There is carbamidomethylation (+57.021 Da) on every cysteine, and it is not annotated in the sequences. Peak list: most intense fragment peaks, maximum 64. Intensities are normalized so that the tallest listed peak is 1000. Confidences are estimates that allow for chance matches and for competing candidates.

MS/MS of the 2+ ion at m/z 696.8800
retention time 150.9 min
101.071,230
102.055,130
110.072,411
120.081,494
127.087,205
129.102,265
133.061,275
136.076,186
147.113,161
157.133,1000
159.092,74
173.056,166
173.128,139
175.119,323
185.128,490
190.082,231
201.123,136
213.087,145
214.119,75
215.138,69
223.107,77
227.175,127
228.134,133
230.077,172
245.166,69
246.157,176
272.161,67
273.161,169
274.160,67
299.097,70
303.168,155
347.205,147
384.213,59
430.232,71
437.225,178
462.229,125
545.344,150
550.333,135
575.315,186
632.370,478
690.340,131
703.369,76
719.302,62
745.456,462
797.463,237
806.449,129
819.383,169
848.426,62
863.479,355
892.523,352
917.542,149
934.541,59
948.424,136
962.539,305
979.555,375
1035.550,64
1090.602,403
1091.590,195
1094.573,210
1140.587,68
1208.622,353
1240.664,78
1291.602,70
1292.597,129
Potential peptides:
1) AINDSFLSASLVR - near certain
Modifications: none
Matched intensity: 40%
Organism: Homo sapiens
Residues whose order the peaks leave open: A1-I2, A9-V12
Peak labels:
175.119,y1 +R
545.344,y5
632.370,y6 +S
745.456,y7 +L
892.523,y8 +F
979.555,y9 +S
1094.573,y10 +D
1208.622,y11 +N
185.128,b2 +AI
962.539,y9-NH3
157.133,a2
272.161,internal LSA
120.081,immonium F

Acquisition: The sample material stems from Homo sapiens. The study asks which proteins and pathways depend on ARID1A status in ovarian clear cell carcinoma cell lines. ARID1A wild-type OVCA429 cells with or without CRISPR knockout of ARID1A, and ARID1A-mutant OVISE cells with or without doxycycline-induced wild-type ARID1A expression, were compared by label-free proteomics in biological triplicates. Sample details: strain: OVISE; material: cultured cells; genotype: ARID1A mutant with tet-inducible wild-type ARID1A; treatment: doxycycline (ARID1A induction); dose: 1 µg/ml; time: 96 h; medium: RPMI 1640 with 10% fetal calf serum. The peptide ions were fragmented by HCD.